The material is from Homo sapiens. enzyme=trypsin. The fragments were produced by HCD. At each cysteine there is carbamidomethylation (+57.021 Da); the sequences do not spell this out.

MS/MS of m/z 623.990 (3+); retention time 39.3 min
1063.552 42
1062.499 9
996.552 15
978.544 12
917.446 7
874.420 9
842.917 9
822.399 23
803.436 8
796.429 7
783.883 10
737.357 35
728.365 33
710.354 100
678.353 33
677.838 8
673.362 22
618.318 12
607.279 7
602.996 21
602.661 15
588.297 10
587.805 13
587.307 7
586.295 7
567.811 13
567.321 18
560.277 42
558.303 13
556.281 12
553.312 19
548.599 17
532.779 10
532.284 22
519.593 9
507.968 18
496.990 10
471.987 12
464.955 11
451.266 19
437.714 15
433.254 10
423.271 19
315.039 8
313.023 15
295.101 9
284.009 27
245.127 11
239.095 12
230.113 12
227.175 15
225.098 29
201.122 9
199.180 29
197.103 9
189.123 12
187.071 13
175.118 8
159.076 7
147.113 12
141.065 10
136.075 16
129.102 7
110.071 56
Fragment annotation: 175.118 (y1), 197.103 (y3++), 737.357 (y7), 874.420 (y8), 437.714 (y8++), 1062.499 (y10), 588.297 (y11++), 710.354 (y13++), 519.593 (y14+++), 822.399 (y15++), 548.599 (y15+++), 586.295 (y16+++), 227.175 (b2), 451.266 (b4), 996.552 (b9), 560.277 (y6-CH4SO), 673.362 (y7-CH4SO), 678.353 (y13-CH4SO++), 433.254 (b4-H2O), 978.544 (b9-H2O), 558.303 (b10-H2O++), 199.180 (a2), 423.271 (a4), 602.661 (precursor-CH4SO+++), 618.318 (precursor-NH3+++), 110.071 (immonium H), 602.996 (precursor-CH4SO+++ isotope)
Proposed peptide: LLSHPFLSTHLGSSM(ox)AR (prob. 99%)
Modifications: oxidation on M15 | Formula: C82H132N24O24S | Cleavages seen: 10 of 16 | Protein: Protein phosphatase 1 regulatory inhibitor subunit 16B (PPP1R16B, Q96T49) | Position in protein: 492-508 | Protein's organism: Homo sapiens